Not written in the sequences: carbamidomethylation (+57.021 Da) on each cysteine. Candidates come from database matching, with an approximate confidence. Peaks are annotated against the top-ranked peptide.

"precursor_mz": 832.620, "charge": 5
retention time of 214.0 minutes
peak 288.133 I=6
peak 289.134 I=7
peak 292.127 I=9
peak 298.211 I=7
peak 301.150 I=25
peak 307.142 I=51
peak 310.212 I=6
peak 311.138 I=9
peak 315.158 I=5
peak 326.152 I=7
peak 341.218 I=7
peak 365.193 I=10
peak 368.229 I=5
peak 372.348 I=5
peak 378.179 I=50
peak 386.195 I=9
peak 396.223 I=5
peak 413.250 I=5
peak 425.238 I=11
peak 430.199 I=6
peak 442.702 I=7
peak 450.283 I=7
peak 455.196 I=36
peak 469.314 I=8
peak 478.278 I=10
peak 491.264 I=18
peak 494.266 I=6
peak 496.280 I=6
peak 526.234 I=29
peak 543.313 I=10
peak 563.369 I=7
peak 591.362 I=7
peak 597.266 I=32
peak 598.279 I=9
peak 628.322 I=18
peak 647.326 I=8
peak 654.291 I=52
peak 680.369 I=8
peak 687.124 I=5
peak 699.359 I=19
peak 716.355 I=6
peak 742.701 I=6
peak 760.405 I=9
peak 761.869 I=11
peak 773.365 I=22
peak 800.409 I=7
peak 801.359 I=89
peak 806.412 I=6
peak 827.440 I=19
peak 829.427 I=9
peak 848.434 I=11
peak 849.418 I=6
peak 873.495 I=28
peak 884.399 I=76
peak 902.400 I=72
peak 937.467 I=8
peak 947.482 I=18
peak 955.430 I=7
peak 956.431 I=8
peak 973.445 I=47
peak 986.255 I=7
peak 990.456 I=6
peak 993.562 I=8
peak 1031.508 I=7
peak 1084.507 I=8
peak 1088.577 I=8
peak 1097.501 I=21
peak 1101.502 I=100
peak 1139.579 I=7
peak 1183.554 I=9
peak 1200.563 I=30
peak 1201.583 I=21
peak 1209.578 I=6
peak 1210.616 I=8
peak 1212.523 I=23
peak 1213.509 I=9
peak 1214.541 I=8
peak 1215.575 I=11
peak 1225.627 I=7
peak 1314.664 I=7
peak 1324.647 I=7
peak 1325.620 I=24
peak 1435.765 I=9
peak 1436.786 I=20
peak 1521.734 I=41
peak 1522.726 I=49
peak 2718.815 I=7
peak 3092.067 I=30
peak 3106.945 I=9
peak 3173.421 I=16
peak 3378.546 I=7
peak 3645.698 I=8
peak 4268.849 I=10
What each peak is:
307.142	y2
378.179	y3
491.264	y4
628.322	y5
699.359	y6
800.409	y7
937.467	y8
1097.501	y9
1212.523	y10
1521.734	y13
289.134	y2-H2O
292.127	AGY internal
310.212	PVI internal
341.218	QVI internal
365.193	LNH internal
396.223	PGQI internal
425.238	PVID internal
478.278	ILNH internal
1522.726	y13 isotope
Best hit: PQEAAQFTSQVIILNHPGQISAGYSPVIDCHTAHIACK [high]
Modifications: only the fixed ones; Calculated mass: 4158.0415 Da; Intensity explained: 24%; Backbone bonds with an ion: 10 of 37; From protein: Elongation factor 1-alpha 2 (EEF1A2, Q05639); Residues: 334-371; Taxon: Homo sapiens

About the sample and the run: This sample is of Homo sapiens origin. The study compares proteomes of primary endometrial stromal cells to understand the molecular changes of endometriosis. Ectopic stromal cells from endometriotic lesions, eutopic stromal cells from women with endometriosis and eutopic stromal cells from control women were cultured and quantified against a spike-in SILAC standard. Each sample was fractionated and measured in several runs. Recorded for this sample: material: ectopic endometriotic stromal cells; method: SILAC spike-in standard, Q Exactive LC-MS/MS. The technique used to fragment the peptides was HCD.